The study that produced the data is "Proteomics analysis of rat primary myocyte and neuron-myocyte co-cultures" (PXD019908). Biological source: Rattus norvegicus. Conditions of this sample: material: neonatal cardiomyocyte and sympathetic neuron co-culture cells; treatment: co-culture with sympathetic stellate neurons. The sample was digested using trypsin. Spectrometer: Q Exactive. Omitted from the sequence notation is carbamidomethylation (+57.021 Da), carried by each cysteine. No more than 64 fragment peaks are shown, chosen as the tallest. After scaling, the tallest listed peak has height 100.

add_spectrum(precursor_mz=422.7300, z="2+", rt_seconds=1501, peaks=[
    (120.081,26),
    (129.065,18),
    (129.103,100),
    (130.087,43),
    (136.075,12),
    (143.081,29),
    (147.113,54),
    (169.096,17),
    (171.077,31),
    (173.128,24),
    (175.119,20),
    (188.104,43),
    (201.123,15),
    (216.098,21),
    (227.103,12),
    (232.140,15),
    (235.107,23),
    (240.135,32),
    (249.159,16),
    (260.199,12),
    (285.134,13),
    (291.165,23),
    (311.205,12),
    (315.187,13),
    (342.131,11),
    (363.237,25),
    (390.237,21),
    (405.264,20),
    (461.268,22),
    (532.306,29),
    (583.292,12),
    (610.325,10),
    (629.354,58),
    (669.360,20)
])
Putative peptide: NTPAAVGSK [firm, 99%]
PTMs: none; Monoisotopic mass: 843.4450 Da; Precursor error: +0.5 ppm; Matched intensity: 54%; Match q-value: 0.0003; Measured neutral mass: 843.445 Da
Peak assignments: 129.103 -> y1-H2O | 130.087 -> y1-NH3 | 147.113 -> y1 | 188.104 -> a2 | 216.098 -> b2 | 240.135 -> int. PAA | 291.165 -> y3 | 315.187 -> y7 2+ | 390.237 -> y4 | 461.268 -> y5 | 532.306 -> y6 | 629.354 -> y7